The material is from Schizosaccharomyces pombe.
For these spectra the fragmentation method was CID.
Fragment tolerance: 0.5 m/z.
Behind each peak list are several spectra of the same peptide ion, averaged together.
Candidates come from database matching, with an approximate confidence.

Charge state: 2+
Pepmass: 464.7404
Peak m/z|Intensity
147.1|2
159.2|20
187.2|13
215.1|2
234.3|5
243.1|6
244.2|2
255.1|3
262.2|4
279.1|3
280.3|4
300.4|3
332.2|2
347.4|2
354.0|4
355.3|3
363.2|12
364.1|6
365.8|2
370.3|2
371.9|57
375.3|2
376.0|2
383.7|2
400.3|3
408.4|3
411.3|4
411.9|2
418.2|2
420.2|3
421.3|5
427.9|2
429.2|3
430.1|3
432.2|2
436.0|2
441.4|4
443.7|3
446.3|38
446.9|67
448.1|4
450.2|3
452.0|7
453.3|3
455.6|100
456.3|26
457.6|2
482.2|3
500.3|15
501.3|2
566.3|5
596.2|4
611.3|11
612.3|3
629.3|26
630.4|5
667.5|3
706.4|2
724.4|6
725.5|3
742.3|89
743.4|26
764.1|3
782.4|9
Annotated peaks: 147.1 is y1 | 159.2 is a2 | 187.2 is b2 | 262.2 is y2 | 363.2 is y3 | 371.9 is y6++ | 411.3 is b4-H2O | 429.2 is b4 | 455.6 is parent-H2O++ | 482.2 is y4-H2O | 500.3 is y4 | 501.3 is y4 isotope | 566.3 is b5 | 611.3 is y5-H2O | 629.3 is y5 | 630.4 is y5 isotope | 667.5 is b6 | 724.4 is y6-H2O | 725.5 is y6-H2O isotope | 742.3 is y6 | 743.4 is y6 isotope | 782.4 is b7
Best candidate: SVIEHTDK, probability 0.99
Elemental formula: C39H65N11O15 | Bonds covered: 6 of 7 | From protein: UDP-glucose:glycoprotein glucosyltransferase (gpt1, Q09140) | Protein positions: 1178-1185